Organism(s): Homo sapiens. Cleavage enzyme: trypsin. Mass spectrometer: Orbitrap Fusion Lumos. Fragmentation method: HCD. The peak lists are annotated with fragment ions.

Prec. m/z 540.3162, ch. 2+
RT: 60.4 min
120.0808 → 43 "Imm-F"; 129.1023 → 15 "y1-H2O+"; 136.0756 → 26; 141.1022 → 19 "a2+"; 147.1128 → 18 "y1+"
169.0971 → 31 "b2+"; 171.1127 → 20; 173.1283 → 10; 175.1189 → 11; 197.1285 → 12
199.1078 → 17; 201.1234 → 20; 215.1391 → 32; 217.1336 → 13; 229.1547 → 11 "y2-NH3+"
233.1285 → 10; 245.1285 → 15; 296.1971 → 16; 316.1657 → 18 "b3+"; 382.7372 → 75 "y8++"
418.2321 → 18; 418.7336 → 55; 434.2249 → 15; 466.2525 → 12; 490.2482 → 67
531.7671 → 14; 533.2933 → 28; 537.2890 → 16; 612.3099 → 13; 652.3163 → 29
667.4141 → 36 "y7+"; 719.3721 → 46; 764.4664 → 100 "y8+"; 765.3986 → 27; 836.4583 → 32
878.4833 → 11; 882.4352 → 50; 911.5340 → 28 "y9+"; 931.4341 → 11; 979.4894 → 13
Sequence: APFPPVGAPVK (confidence 75%) / something else (confidence 25%)